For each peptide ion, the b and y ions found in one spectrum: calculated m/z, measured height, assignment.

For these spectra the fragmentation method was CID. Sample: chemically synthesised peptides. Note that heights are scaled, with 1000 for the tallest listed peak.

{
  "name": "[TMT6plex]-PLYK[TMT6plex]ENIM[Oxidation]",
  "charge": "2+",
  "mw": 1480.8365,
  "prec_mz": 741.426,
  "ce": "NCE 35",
  "peak_mz": [393.1802, 440.3070, 480.8178, 521.7756, 522.2228, 545.3391, 578.3177, 602.3605, 603.3704, 658.9026, 879.4807, 960.6282, 1042.5441, 1089.6709, 1155.6282, 1203.7137, 1316.7979],
  "rel_int": [10, 60, 80, 40, 20, 140, 10, 160, 270, 1000, 30, 20, 40, 30, 10, 10, 10],
  "annotation": ["y3", "b2", "b4++", "y6++", "y4", "b5++", "y7++", "b6++", "b3", "b7++", "y5", "b4", "y6", "b5", "y7", "b6", "b7"]
}

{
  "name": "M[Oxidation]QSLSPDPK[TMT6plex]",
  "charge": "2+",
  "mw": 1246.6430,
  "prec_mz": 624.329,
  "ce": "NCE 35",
  "peak_mz": [276.1013, 343.2077, 363.1333, 376.2757, 443.2658, 473.3285, 476.2173, 486.7818, 550.8111, 563.2494, 588.3555, 685.4082, 772.4402, 775.3291, 872.3818, 885.5243, 972.5563],
  "rel_int": [140, 10, 120, 100, 30, 510, 140, 40, 60, 610, 160, 1000, 420, 200, 70, 130, 190],
  "annotation": ["b2", "y4++", "b3", "y1", "y6++", "y2", "b4", "y7++", "y8++", "b5", "y3", "y4", "y5", "b7", "b8", "y6", "y7"]
}

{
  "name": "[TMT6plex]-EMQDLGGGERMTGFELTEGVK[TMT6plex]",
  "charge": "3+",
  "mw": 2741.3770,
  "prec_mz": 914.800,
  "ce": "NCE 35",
  "peak_mz": [331.2077, 359.2128, 376.2757, 475.3441, 490.2533, 532.3656, 576.3291, 618.3119, 651.8191, 661.4082, 717.3394, 720.8839, 733.3388, 762.4559, 767.8632, 796.3740, 798.9345, 846.4229, 863.4558, 869.9081, 875.5400, 891.9665, 903.4443, 920.4772, 934.4294, 948.9880, 960.4658, 990.9715, 1004.5825, 1005.5300, 1017.4872, 1041.4954, 1063.0435, 1106.0166, 1127.0728, 1134.5273, 1146.5299, 1151.6510, 1184.0615, 1192.5930, 1208.6724, 1309.7201, 1440.7606],
  "rel_int": [30, 70, 170, 30, 40, 240, 10, 60, 30, 90, 20, 10, 620, 130, 40, 40, 180, 100, 50, 50, 170, 50, 80, 50, 190, 110, 40, 110, 60, 1000, 30, 70, 80, 210, 40, 130, 70, 30, 90, 180, 40, 30, 30],
  "annotation": ["y4++", "b1", "y1", "y2", "b2", "y3", "y8++", "b3", "b10++", "y4", "b11++", "y11++", "b4", "y5", "b12++", "b13++", "y12++", "b5", "y13++", "b14++", "y6", "y14++", "b6", "y15++", "b15++", "y16++", "b7", "b16++", "y7", "y17++", "b8", "b17++", "y18++", "b18++", "y19++", "b19++", "b9", "y8", "b20++", "y20++", "y9", "y10", "y11"]
}

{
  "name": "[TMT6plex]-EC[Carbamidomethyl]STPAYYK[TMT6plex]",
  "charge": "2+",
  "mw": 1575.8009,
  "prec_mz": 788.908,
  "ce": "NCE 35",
  "peak_mz": [359.2128, 376.2757, 519.2435, 539.3391, 606.2755, 702.4024, 707.3232, 773.4395, 870.4922, 875.4130, 971.5400, 1038.4763, 1058.5720, 1201.5397, 1218.6027],
  "rel_int": [160, 210, 150, 300, 170, 210, 480, 90, 1000, 210, 170, 200, 140, 150, 210],
  "annotation": ["b1", "y1", "b2", "y2", "b3", "y3", "b4", "y4", "y5", "b6", "y6", "b7", "y7", "b8", "y8"]
}

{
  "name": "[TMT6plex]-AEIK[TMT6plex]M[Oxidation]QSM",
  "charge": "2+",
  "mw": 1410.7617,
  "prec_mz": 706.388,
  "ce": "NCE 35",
  "peak_mz": [301.2073, 365.1489, 430.2499, 450.7996, 491.7668, 512.1843, 524.3173, 543.3340, 556.2881, 588.3466, 631.8625, 869.4422, 900.5919, 982.5263, 1047.6273, 1111.5688, 1175.6858],
  "rel_int": [240, 20, 670, 440, 40, 40, 240, 340, 640, 730, 1000, 220, 130, 330, 210, 210, 40],
  "annotation": ["b1", "y3", "b2", "b4++", "y6++", "y4", "b5++", "b3", "y7++", "b6++", "b7++", "y5", "b4", "y6", "b5", "y7", "b6"]
}

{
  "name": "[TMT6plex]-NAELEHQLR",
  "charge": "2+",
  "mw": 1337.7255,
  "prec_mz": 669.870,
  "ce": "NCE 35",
  "peak_mz": [288.2030, 344.2131, 398.2272, 415.2502, 416.2616, 462.7485, 498.2671, 526.2722, 544.2928, 553.3205, 582.8141, 657.3769, 682.3631, 786.4195, 795.4471, 923.4784, 924.4897, 995.5269, 1051.5370, 1164.6211],
  "rel_int": [40, 210, 20, 140, 290, 200, 10, 720, 470, 1000, 320, 170, 100, 860, 370, 180, 250, 230, 120, 200],
  "annotation": ["y2", "b1", "y6++", "b2", "y3", "y7++", "y8++", "b7++", "b3", "y4", "b8++", "b4", "y5", "b5", "y6", "b6", "y7", "y8", "b7", "b8"]
}

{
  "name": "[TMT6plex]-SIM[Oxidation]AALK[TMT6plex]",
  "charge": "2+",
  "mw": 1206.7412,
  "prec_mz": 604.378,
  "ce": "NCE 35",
  "peak_mz": [316.2206, 317.2022, 376.2757, 430.2863, 446.2804, 489.3598, 560.3969, 577.3217, 631.4340, 648.3588, 719.3959, 778.4694, 832.4800, 891.5535],
  "rel_int": [20, 420, 1000, 650, 20, 460, 500, 520, 500, 230, 330, 390, 360, 200],
  "annotation": ["y4++", "b1", "y1", "b2", "y6++", "y2", "y3", "b3", "y4", "b4", "b5", "y5", "b6", "y6"]
}

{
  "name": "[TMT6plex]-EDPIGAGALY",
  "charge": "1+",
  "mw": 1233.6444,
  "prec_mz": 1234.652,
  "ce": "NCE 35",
  "peak_mz": [359.2128, 474.2397, 494.2609, 551.2824, 571.2925, 684.3766, 741.3980, 761.4192, 812.4351, 869.4566, 876.4462, 940.4937, 1053.5778],
  "rel_int": [60, 1000, 10, 10, 60, 220, 190, 120, 230, 170, 10, 440, 280],
  "annotation": ["b1", "b2", "y5", "y6", "b3", "b4", "b5", "y8", "b6", "b7", "y9", "b8", "b9"]
}

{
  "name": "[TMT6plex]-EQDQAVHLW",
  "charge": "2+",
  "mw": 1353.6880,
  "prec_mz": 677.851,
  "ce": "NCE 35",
  "peak_mz": [313.1765, 318.1812, 359.2128, 377.2057, 434.7192, 455.2401, 487.2714, 519.2643, 554.3085, 575.8063, 602.2983, 625.3456, 730.3569, 753.4042, 801.3940, 900.4624, 996.4897, 1037.5214, 1150.6053],
  "rel_int": [20, 30, 20, 30, 10, 100, 20, 1000, 40, 690, 140, 30, 40, 40, 110, 430, 10, 50, 10],
  "annotation": ["y5++", "y2", "b1", "y6++", "y7++", "y3", "b2", "b7++", "y4", "b8++", "b3", "y5", "b4", "y6", "b5", "b6", "y8", "b7", "b8"]
}

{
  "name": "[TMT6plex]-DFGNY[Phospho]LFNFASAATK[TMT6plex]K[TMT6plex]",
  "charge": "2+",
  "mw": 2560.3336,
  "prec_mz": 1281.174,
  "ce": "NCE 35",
  "peak_mz": [376.2757, 492.2656, 549.2870, 663.3300, 698.4216, 733.5336, 771.9559, 834.5813, 905.6184, 906.3596, 950.0127, 976.6555, 1007.0342, 1019.4437, 1035.5449, 1063.6876, 1093.5398, 1109.0791, 1134.7247, 1166.5121, 1281.7931, 1395.8361, 1427.6234, 1498.6605, 1542.9044, 1585.6926, 1655.9885, 1656.7297, 1727.7668, 1899.0182],
  "rel_int": [60, 60, 30, 120, 10, 160, 20, 230, 280, 200, 20, 210, 30, 170, 70, 380, 70, 1000, 350, 250, 30, 250, 200, 200, 190, 20, 120, 90, 100, 30],
  "annotation": ["y1", "b2", "b3", "b4", "y9++", "y2", "y10++", "y3", "y4", "b5", "y12++", "y5", "y13++", "b6", "y14++", "y6", "b15++", "y15++", "y7", "b7", "y8", "y9", "b9", "b10", "y10", "b11", "y11", "b12", "b13", "y12"]
}

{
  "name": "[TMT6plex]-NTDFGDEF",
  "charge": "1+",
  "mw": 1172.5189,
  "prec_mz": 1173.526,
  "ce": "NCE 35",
  "peak_mz": [344.2131, 445.2608, 560.2878, 614.2457, 707.3562, 764.3776, 879.4046, 1008.4471],
  "rel_int": [20, 40, 440, 10, 130, 70, 1000, 500],
  "annotation": ["b1", "b2", "b3", "y5", "b4", "b5", "b6", "b7"]
}

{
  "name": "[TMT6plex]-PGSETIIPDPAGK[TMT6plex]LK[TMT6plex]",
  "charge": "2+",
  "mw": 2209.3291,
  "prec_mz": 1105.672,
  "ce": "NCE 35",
  "peak_mz": [376.2757, 471.2765, 489.3598, 600.3190, 642.4080, 701.3668, 806.0159, 814.4508, 846.6177, 861.4955, 903.6392, 914.0532, 918.0376, 927.5349, 974.6763, 1024.5876, 1071.7290, 1139.6146, 1186.7560, 1283.8087, 1396.8928, 1509.9769, 1611.0245, 1835.0679],
  "rel_int": [20, 10, 10, 60, 10, 120, 10, 270, 20, 30, 60, 20, 40, 400, 20, 10, 1000, 590, 10, 340, 100, 20, 30, 10],
  "annotation": ["y1", "b3", "y2", "b4", "y8++", "b5", "y11++", "b6", "y3", "b13++", "y4", "y13++", "b14++", "b7", "y5", "b8", "y6", "b9", "y7", "y8", "y9", "y10", "y11", "b14"]
}

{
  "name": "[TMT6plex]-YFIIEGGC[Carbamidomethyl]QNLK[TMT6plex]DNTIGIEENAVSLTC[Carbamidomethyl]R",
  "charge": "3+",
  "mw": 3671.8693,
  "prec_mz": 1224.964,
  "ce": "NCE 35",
  "peak_mz": [393.2336, 436.1973, 540.3019, 549.2814, 636.3134, 653.3860, 735.3818, 766.4701, 806.4189, 895.5127, 896.4307, 920.4619, 941.5185, 952.5341, 999.0320, 1009.5556, 1049.5044, 1056.0535, 1075.0597, 1106.5773, 1131.6017, 1163.1193, 1169.5863, 1178.5470, 1191.6300, 1248.1721, 1252.6525, 1291.6311, 1297.6448, 1312.6934, 1332.6677, 1348.6526, 1361.1785, 1377.2146, 1389.6892, 1411.6877, 1434.2361, 1454.2106, 1461.7366, 1469.7546, 1510.7526, 1519.2889, 1524.7719, 1562.7843, 1567.2946, 1619.3469, 1640.8289, 1669.8707, 1676.8273, 1749.8861, 1791.8541, 1882.0297, 1997.0566],
  "rel_int": [80, 30, 230, 30, 140, 260, 50, 190, 60, 350, 100, 170, 110, 80, 1000, 70, 170, 170, 120, 170, 60, 230, 50, 230, 270, 120, 30, 60, 40, 140, 80, 490, 120, 90, 360, 80, 110, 320, 200, 170, 480, 130, 60, 130, 120, 40, 420, 20, 590, 180, 120, 10, 30],
  "annotation": ["b1", "y3", "b2", "y4", "y5", "b3", "y6", "b4", "y7", "b5", "y16++", "y8", "b12++", "b6", "b13++", "b7", "y9", "b14++", "y17++", "b15++", "y18++", "b16++", "b8", "y10", "b17++", "b18++", "y20++", "y11", "b9", "b19++", "y21++", "y12", "y22++", "b20++", "y23++", "b10", "b21++", "y24++", "y13", "b22++", "y25++", "b23++", "b11", "y14", "y26++", "b25++", "y27++", "b26++", "y15", "b27++", "y16", "b12", "b13"]
}